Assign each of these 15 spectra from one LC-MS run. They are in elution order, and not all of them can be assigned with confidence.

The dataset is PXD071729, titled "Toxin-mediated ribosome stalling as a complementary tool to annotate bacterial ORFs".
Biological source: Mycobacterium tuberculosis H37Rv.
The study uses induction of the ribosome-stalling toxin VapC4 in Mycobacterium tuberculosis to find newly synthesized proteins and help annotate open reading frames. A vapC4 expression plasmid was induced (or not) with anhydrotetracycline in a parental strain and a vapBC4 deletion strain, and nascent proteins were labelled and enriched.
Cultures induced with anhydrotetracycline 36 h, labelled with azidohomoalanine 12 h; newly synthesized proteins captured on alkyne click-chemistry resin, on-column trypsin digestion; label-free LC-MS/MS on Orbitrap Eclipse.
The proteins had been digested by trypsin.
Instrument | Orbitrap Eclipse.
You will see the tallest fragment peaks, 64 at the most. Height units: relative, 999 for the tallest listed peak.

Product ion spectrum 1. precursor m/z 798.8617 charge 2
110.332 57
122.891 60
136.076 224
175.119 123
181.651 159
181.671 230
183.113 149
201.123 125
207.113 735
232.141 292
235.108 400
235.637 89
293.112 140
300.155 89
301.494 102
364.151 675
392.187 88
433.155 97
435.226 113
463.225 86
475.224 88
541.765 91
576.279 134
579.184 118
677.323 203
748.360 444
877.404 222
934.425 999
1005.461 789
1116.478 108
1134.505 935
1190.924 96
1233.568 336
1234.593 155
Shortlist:
1. AYEVEAGEATTQN(deam)GR - 95%
Fragment matches: imm(Y) (136.076), y1 (175.119), a2 (207.113), y2 (232.141), b2 (235.108), YE internal (293.112), VEA internal (300.155), b3 (364.151), a4 (435.226), b4 (463.225), y4 (475.224), y5 (576.279), y6 (677.323), y7 (748.360), y8 (877.404), y9 (934.425), y10 (1005.461), y11 (1134.505), y12 (1233.568)

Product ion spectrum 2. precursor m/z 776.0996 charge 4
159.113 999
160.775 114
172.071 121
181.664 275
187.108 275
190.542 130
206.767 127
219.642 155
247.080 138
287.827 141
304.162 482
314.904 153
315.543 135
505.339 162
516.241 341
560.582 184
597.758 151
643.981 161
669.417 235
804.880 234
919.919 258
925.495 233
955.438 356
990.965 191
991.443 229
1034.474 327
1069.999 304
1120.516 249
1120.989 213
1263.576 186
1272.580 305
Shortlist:
1. SVANGESTDTASAATEGHRGEIDAAGEPDER as its M+1 isotope - 90%
Fragment matches: a2 (159.113), NG internal (172.071), b2 (187.108), y2 (304.162), y4 (516.241), y15++ (804.880), y17++ (919.919), y18++ (955.438), y19++ (990.965), y20++ (1034.474), y21++ (1069.999), y22++ (1120.516)

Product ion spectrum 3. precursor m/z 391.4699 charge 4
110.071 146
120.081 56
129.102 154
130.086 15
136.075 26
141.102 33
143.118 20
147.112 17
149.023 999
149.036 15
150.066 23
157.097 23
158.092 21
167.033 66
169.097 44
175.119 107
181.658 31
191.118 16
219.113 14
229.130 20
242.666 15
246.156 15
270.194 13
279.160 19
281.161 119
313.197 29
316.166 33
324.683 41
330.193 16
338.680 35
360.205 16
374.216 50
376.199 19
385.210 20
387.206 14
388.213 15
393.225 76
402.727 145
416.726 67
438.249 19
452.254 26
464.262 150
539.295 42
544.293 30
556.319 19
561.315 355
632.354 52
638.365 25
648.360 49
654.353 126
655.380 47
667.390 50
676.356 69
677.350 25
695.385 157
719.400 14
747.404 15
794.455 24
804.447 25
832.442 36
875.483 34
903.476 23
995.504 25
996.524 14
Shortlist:
1. VGVGVRPEHAPAFAR - 99%
Fragment matches: imm(H) (110.071), imm(F) (120.081), a2 (129.102), AP-CO internal (141.102), b2 (157.097), y1-NH3 (158.092), AP internal (169.097), y1 (175.119), AF-CO internal (191.118), AF internal (219.113), y2-NH3 (229.130), y2 (246.156), y5++ (281.161), GVR internal (313.197), PAF internal (316.166), y3-NH3 (376.199), y7++ (385.210), APAF internal (387.206), y3 (393.225), y4 (464.262), y5-NH3 (544.293), y5 (561.315), y6 (632.354), y12++ (654.353), b8 (794.455), y9 (995.504)

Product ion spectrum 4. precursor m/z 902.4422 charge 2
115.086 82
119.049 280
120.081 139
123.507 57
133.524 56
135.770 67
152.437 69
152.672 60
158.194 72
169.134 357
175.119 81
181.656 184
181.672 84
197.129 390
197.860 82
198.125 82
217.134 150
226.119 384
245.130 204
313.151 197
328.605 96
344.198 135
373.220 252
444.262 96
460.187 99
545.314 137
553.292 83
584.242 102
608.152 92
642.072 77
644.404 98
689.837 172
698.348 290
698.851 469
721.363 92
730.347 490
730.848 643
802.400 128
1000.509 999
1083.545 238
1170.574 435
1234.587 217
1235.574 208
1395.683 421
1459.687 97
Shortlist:
1. VPFPQSM(ox)PTQETAPTR as its M+1 isotope - 99%
Fragment matches: imm(F) (120.081), a2 (169.134), y1 (175.119), b2 (197.129), PQS internal (313.151), b3 (344.198), y3 (373.220), y4 (444.262), PQSM(ox) internal (460.187), y13-CH4SO++ (698.348), y13-CH4SO++ isotope (698.851), y13++ (730.347), y13++ isotope (730.848), y7 (802.400), y9 (1000.509), y10-CH4SO (1083.545), y11-CH4SO (1170.574), y13-CH4SO (1395.683), y13 (1459.687)

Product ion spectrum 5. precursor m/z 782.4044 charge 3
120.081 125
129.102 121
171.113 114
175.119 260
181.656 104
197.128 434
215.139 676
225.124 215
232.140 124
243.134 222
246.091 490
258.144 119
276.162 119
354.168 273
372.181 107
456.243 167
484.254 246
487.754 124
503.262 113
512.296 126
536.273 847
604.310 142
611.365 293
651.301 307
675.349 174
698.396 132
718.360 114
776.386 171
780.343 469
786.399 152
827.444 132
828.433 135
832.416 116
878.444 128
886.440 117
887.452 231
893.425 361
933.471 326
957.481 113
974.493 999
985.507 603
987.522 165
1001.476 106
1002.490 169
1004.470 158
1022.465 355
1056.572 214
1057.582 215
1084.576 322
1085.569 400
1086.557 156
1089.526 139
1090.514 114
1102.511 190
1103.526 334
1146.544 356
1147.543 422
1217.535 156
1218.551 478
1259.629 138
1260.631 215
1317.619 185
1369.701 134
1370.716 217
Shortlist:
1. RGGVAAVSETGVLGDPTTATAAEGR as its M+2 isotope - 99%
Fragment matches: y1 (175.119), y2 (232.140), AVS internal (258.144), b11-H2O++ (484.254), y10++ (487.754), y5 (503.262), b6 (512.296), y6 (604.310), b7 (611.365), y7 (675.349), b8 (698.396), y8 (776.386), b9 (827.444), y10-NH3 (957.481), y10 (974.493), b11 (985.507), b12 (1084.576), y11 (1089.526), y12 (1146.544), y12 isotope (1147.543), y13 (1259.629), y13 isotope (1260.631), b15 (1369.701), b15 isotope (1370.716)

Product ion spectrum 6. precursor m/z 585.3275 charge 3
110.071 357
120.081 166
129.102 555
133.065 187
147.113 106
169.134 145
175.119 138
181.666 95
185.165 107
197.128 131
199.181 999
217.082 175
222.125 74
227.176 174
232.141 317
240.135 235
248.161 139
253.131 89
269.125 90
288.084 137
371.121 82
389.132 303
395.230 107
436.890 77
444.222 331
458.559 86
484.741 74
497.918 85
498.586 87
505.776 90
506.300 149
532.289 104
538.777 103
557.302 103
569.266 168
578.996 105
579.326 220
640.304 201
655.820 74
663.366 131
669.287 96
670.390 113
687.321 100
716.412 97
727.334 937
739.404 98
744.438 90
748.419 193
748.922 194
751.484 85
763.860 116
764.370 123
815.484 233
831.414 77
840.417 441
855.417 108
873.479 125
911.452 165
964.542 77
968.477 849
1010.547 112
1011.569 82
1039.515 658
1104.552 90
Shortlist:
1. EKGLTLTHELVHFTK as its M+1 isotope - 99%
Fragment matches: imm(H) (110.071), imm(F) (120.081), y1-H2O (129.102), y1 (147.113), b2-H2O (240.135), y2 (248.161), y3 (395.230), y8++ (505.776), y4 (532.289), p-H2O+++ (578.996), p-H2O+++ isotope (579.326), y11++ (663.366), y6 (744.438), y13++ (748.419), y13++ isotope (748.922), y7 (873.479), y8 (1010.547)

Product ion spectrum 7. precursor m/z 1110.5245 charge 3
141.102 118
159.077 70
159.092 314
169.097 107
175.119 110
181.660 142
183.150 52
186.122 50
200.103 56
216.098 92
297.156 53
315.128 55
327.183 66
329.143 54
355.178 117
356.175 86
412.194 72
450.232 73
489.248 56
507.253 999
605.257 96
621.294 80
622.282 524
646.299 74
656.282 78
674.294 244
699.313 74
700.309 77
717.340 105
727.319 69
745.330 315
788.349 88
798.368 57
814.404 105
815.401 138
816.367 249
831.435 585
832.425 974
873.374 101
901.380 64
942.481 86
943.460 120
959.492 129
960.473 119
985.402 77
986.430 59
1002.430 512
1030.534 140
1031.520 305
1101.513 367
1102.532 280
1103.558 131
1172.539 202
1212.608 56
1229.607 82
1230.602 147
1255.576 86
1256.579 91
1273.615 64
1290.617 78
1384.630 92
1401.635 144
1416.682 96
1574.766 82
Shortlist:
1. TNSSFHAAGEVATQPAWGTGEQAAQPLN(deam)GSTSR - 95%
Fragment matches: PA-CO internal (141.102), GT internal (159.077), imm(W) (159.092), PA internal (169.097), y1 (175.119), QA internal (200.103), b2 (216.098), QPA internal (297.156), PAW internal (355.178), FHA internal (356.175), y4 (450.232), y5-H2O (489.248), y5 (507.253), y6-NH3 (605.257), y6 (622.282), a6 (646.299), b6-H2O (656.282), b6 (674.294), y7-H2O (717.340), b7-H2O (727.319), b7 (745.330), b8-H2O (798.368), y8-H2O (814.404), y8-NH3 (815.401), b8 (816.367), y8 (832.425), b9 (873.374), y9-H2O (942.481), y9-NH3 (943.460), y9 (960.473), b10-NH3 (985.402), b10 (1002.430), y10 (1031.520), b11 (1101.513), y11 (1102.532), b12 (1172.539), y12-H2O (1212.608), y12 (1230.602), b13-H2O (1255.576), b13-NH3 (1256.579), b14-NH3 (1384.630), b14 (1401.635), y14 (1416.682), y16 (1574.766)

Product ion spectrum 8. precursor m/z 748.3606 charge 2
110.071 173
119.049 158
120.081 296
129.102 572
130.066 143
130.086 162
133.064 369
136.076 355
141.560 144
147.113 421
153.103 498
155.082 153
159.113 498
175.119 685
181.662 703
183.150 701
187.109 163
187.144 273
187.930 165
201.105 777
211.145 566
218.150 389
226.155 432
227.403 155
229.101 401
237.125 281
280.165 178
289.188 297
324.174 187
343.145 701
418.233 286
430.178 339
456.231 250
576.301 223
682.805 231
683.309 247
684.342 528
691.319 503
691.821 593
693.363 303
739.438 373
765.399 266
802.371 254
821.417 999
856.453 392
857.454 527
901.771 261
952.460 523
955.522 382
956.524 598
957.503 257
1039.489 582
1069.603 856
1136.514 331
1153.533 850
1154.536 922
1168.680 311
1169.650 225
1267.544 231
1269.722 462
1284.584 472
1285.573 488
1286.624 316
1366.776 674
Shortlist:
1. LPMNSMGAFQEAAK as its M+1 isotope - 99%
Fragment matches: imm(F) (120.081), y1-H2O (129.102), y1-NH3 (130.086), y1 (147.113), a2 (183.150), b2 (211.145), y2 (218.150), y3 (289.188), b3-H2O (324.174), PMN internal (343.145), y4 (418.233), PMNS internal (430.178), b4 (456.231), y13-NH3++ (682.805), y13-NH3++ isotope (683.309), y13++ (691.319), y13++ isotope (691.821), y6 (693.363), b8 (802.371), y8 (821.417), y9 (952.460), y10 (1039.489), y11-NH3 (1136.514), y11 (1153.533), y11 isotope (1154.536), y12-NH3 (1267.544), y12 (1284.584)

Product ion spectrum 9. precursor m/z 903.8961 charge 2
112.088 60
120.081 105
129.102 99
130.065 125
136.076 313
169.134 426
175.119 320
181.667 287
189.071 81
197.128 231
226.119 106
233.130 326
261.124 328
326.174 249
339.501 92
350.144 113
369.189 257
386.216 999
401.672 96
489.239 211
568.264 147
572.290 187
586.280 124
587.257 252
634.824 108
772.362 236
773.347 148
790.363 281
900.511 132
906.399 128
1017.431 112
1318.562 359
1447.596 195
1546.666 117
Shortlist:
1. YPVEGGGNQDW(diox)WPNR - 80%
2. YPVEGGGNQDWW(diox)PNR - 10%
Fragment matches (top candidate): imm(R-NH3) (112.088), imm(Y) (136.076), PV-CO internal (169.134), y1 (175.119), PV internal (197.128), a2 (233.130), b2 (261.124), PVE internal (326.174), y3-NH3 (369.189), y3 (386.216), b4 (489.239), y4 (572.290), y5-NH3 (773.347), y5 (790.363), b10 (1017.431), y11 (1318.562), y12 (1447.596), y13 (1546.666)

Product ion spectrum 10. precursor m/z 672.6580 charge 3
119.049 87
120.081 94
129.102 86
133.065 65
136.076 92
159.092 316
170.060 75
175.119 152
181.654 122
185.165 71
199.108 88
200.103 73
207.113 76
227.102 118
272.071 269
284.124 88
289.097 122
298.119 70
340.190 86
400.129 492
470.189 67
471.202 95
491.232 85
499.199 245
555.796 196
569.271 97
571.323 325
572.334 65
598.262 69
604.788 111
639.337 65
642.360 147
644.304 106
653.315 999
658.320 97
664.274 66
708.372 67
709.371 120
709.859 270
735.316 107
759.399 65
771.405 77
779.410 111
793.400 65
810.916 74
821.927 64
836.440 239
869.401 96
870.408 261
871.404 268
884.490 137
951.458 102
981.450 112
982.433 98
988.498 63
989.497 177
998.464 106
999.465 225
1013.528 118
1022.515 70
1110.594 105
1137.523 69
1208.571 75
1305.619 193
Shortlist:
1. C(pyrocam)GAQVVLPADADGHAPGLER - 70%
Fragment matches: y1 (175.119), AQ internal (200.103), b3 (272.071), PAD internal (284.124), b4 (400.129), PADAD internal (470.189), a5 (471.202), b5 (499.199), y11++ (569.271), y5 (571.323), b6 (598.262), y12++ (604.788), y6 (642.360), y13-H2O++ (644.304), y13++ (653.315), y14++ (709.859), y15++ (759.399), y7 (779.410), y8 (836.440), y9 (951.458), y10 (1022.515), y11 (1137.523), y12 (1208.571), y13 (1305.619)

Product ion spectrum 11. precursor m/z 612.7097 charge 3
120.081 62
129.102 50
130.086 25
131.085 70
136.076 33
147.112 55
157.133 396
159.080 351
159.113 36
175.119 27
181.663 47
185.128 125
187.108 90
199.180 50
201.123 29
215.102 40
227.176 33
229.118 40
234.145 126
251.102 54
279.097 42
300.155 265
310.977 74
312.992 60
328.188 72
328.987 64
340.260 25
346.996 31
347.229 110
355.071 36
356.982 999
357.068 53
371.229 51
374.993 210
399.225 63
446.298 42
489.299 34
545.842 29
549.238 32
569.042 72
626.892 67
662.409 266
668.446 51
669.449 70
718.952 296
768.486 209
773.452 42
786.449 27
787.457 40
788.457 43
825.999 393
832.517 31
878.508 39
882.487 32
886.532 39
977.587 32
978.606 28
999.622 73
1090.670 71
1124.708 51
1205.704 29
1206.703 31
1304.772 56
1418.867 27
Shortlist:
1. ALDVLAQAQRPLLVLSK as its M+1 isotope - 99%
Fragment matches: y1-H2O (129.102), y1-NH3 (130.086), y1 (147.112), a2 (157.133), b2 (185.128), DV-CO internal (187.108), LL-CO internal (199.180), LS internal (201.123), DV internal (215.102), LL internal (227.176), LD internal (229.118), y2 (234.145), b3 (300.155), LDV internal (328.188), y3 (347.229), a4 (371.229), b4 (399.225), y4 (446.298), y11++ (626.892), y12++ (662.409), y13++ (718.952), y14++ (768.486), y15++ (825.999), y10 (1124.708)

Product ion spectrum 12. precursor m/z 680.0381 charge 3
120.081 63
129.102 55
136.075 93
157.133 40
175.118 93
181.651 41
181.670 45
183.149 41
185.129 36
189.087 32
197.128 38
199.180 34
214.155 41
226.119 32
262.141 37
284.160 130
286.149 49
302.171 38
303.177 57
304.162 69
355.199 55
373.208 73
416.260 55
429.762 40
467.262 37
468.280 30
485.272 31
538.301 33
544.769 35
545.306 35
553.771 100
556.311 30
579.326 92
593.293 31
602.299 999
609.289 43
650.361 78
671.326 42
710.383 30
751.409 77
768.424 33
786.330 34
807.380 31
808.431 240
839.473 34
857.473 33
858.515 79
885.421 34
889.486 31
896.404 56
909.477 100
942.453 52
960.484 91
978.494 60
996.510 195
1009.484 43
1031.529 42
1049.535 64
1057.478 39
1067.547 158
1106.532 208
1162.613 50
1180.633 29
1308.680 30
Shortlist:
1. STIALATAGALASTGTAYLGAR as its M+1 isotope - 99%
Fragment matches: imm(Y) (136.075), IA-CO internal (157.133), y1 (175.118), IA internal (185.129), b2 (189.087), b3-H2O (284.160), y3-NH3 (286.149), b3 (302.171), y3 (303.177), b4-H2O (355.199), b4 (373.208), y4 (416.260), b5-H2O (468.280), y5 (579.326), y6 (650.361), y7 (751.409), b9-H2O (768.424), y8 (808.431), b10 (857.473), y9 (909.477), y10-H2O (978.494), y10 (996.510), y11-H2O (1049.535), y11 (1067.547), y12-H2O (1162.613), y12 (1180.633), y14 (1308.680)

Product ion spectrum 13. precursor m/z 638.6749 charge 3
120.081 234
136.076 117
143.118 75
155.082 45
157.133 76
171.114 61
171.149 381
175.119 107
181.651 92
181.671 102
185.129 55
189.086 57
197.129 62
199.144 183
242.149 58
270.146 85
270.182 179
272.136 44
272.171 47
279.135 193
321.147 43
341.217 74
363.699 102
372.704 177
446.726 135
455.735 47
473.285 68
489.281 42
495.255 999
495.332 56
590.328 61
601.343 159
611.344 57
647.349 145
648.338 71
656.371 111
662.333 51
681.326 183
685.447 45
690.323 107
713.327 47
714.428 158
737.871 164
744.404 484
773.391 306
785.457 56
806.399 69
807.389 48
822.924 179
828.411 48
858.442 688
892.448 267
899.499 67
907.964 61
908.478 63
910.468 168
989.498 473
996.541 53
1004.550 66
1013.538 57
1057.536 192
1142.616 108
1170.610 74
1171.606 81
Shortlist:
1. VVAVALGYDFLPGTTVNR + a sodium ion in place of a proton (+21.982 Da) (site open) - 90%
Fragment matches: imm(F) (120.081), imm(Y) (136.076), VA-CO internal (143.118), PG internal (155.082), AL-CO internal (157.133), VA internal (171.114), a2 (171.149), y1 (175.119), AL internal (185.129), b2 (199.144), AVA internal (242.149), b3 (270.182), y2-NH3 (272.136), VAVA internal (341.217), y7-H2O++ (363.699), y7++ (372.704), y4 (489.281), y5 (590.328), y6 (647.349), y12++ (681.326), y13++ (737.871), y7 (744.404), y14++ (773.391), y15++ (822.924), y16++ (858.442), b9-H2O (892.448), b9 (910.468), y9 (1004.550), b10 (1057.536), b11 (1170.610), b11 isotope (1171.606)

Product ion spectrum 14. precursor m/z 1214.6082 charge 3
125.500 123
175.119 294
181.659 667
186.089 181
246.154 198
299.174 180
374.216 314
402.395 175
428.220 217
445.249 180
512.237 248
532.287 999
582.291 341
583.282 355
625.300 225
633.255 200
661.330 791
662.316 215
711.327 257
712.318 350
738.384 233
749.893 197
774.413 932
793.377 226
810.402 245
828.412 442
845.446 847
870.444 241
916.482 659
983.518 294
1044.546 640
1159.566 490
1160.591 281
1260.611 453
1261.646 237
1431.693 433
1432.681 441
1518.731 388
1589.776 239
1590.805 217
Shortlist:
1. EATLNAEVIDLQNTLNALQASGNTDQAALESAQAR as its M+1 isotope - 90%
Fragment matches: y1 (175.119), NA internal (186.089), y2 (246.154), LNA internal (299.174), y3 (374.216), y4-NH3 (428.220), y4 (445.249), b5-NH3 (512.237), y5 (532.287), b6-H2O (582.291), b6-NH3 (583.282), y6 (661.330), b7-H2O (711.327), b7-NH3 (712.318), y7 (774.413), b8-H2O (810.402), b8 (828.412), y8 (845.446), y9 (916.482), y10 (1044.546), y11 (1159.566), y12 (1260.611), y14 (1431.693), y15 (1518.731), y16 (1589.776)

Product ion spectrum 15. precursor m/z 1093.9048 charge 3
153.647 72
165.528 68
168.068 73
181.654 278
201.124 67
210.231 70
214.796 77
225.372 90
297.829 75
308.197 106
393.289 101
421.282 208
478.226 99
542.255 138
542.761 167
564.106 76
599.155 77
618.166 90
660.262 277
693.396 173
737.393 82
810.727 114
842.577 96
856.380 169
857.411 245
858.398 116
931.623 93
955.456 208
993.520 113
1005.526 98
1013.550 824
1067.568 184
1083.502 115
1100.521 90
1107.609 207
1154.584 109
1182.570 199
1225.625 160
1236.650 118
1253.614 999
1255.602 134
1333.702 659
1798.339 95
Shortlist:
1. TDDRGDPVVQVAPPLISGQPEFDTIETILR as its M+1 isotope - 90%
Fragment matches: IS internal (201.124), PPL internal (308.197), PPLI internal (421.282), b9++ (478.226), b10++ (542.255), b10++ isotope (542.761), b6 (660.262), b8 (856.380), b9 (955.456), y18++ (1013.550), b10 (1083.502), y9 (1107.609), a11 (1154.584), b11 (1182.570), a12 (1225.625), y10 (1236.650), b12 (1253.614), y11 (1333.702)